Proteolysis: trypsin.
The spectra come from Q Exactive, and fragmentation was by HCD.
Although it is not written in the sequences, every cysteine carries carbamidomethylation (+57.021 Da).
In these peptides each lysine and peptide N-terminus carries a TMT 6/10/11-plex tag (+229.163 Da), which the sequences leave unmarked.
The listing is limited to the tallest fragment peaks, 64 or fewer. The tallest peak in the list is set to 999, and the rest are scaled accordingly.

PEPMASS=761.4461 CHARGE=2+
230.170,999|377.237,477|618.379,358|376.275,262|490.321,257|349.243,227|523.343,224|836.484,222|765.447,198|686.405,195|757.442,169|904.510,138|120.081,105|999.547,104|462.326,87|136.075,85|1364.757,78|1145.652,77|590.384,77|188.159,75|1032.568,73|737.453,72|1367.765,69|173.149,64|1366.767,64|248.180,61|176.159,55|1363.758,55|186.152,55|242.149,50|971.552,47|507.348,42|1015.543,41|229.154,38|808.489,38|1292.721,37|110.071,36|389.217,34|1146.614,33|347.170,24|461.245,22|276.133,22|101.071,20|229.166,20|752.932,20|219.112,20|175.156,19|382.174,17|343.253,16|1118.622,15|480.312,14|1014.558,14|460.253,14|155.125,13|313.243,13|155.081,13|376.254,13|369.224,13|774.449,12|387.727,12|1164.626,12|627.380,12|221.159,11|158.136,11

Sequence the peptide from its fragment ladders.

Neutral precursor mass: 1520.878 Da, from m/z 761.4461 at charge 2+.

The y-ion series, read from the C-terminus, with a start of 19.018 (water plus a proton):
y1 376.275: +357.257 = K(+229.16)
y2 523.343: +147.068 = F
y3 686.405: +163.062 = Y
y4 757.442: +71.037 = A
y5 904.510: +147.068 = F
y6 1032.568: +128.058 = Q
y7 1145.652: +113.084 = L/I
From the end of the y ladder to the whole peptide (MH+): 376.23 = F with the terminal +229.16

b series, read from the N-terminus, beginning at a proton (1.007):
b1 377.237: +376.230 = F with the terminal +229.16
b2 490.321: +113.084 = L/I
b3 618.379: +128.058 = Q
b4 765.447: +147.068 = F
b5 836.484: +71.037 = A
b6 999.547: +163.063 = Y
b7 1146.614: +147.067 = F
The gap from the last b ion to the whole peptide (MH+, less water) is 357.26, which corresponds to K(+229.16)

The peptide FLQFAYFK is the match, with a theoretical mass of 1520.880 Da. The ladders do not distinguish L from I.

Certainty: 99%
Ions assigned: 376.275 [y1]; 523.343 [y2]; 686.405 [y3]; 757.442 [y4]; 904.510 [y5]; 1032.568 [y6]; 1145.652 [y7]; 377.237 [b1]; 490.321 [b2]; 618.379 [b3]; 765.447 [b4]; 836.484 [b5]; 999.547 [b6]; 1146.614 [b7]; 1015.543 [y6-NH3]; 349.243 [a1]; 462.326 [a2]; 590.384 [a3]; 737.453 [a4]; 808.489 [a5]; 971.552 [a6]; 1118.622 [a7]; 752.932 [precursor-NH3^2]; 219.112 [int FA]; 242.149 [int LQ]; 276.133 [int QF]; 347.170 [int QFA]; 382.174 [int FAY]; 389.217 [int LQF]; 460.253 [int LQFA]; 101.071 [imm(Q)]; 120.081 [imm(F)]; 136.075 [imm(Y)]; 230.170 [cleaved tag]